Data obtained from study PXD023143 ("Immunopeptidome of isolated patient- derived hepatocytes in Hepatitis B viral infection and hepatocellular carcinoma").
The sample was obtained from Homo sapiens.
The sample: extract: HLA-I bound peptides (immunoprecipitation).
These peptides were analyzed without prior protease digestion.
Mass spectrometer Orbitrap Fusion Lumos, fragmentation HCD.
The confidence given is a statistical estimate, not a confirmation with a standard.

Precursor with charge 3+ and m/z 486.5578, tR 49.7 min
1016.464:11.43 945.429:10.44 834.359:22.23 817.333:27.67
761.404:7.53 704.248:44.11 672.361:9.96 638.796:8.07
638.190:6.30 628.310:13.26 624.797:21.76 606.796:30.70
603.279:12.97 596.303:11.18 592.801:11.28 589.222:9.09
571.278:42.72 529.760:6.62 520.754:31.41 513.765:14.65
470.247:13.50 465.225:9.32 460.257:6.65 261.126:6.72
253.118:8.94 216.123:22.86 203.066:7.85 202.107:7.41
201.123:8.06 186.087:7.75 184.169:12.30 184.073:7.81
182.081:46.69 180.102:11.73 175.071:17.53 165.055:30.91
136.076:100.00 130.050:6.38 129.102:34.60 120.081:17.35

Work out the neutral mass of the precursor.
Using (m/z − 1.00728) × 3, the mass is 1456.652 Da.

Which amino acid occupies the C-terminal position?
Tyrosine (Y)

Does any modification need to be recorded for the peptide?
Yes, oxidation on M10.

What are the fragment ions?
{"182.081": "y1", "253.118": "y2", "203.066": "b2", "589.222": "b5", "704.248": "b6", "817.333": "b7", "945.429": "b8", "529.760": "b9 2+", "603.279": "b10 2+", "638.796": "b11 2+", "520.754": "b9-H2O 2+", "175.071": "a2", "465.225": "precursor-CH4SO 3+", "261.126": "internal LM[Oxidation]", "460.257": "internal KLM[Oxidation]A", "136.076": "Imm-Y"}

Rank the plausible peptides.
DSDRDDLKLM[Oxidation]AY (confidence 99%)

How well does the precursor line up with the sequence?
The calculated m/z comes out at 486.5574, for an error of +0.8 ppm.

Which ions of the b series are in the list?
b2, b5, b6, b7, b8, b9, b10 and b11.

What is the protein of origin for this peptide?
PAX-interacting protein 1 (PAXIP1, Q6ZW49), residues 718 to 729.